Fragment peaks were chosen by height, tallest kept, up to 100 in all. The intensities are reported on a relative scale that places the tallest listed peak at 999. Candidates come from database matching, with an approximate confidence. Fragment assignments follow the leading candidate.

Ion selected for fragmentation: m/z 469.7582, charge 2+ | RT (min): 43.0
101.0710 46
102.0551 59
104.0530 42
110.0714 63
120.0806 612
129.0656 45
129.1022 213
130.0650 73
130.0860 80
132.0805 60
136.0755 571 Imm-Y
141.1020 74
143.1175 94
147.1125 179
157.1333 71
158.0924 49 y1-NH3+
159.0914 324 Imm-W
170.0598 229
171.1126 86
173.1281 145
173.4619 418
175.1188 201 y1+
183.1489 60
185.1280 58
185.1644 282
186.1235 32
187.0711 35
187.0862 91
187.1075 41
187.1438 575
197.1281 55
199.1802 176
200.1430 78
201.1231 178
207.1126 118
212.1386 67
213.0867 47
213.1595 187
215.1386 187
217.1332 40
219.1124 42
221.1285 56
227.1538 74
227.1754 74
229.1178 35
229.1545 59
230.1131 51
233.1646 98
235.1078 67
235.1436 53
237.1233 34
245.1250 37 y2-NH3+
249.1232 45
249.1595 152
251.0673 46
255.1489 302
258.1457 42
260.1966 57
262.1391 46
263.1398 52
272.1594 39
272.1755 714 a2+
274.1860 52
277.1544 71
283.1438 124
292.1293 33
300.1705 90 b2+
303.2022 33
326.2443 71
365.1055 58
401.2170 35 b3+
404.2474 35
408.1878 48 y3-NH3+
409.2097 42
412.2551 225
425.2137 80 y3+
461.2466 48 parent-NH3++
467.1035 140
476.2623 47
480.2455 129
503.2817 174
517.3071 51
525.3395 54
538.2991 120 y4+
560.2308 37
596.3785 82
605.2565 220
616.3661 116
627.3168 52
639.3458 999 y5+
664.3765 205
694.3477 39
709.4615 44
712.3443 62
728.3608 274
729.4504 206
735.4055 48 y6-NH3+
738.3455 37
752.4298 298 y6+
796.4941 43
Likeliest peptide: WITLYSR
Reliability: 95%
Modifications: none | Chemical formula: C45H67N11O11 | Error: -0.3 ppm | Explained intensity: 29% | Order not shown by the fragments: Y5-S6

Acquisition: Protein digestion was performed with trypsin. Recorded with HCD fragmentation (instrument: Orbitrap Fusion).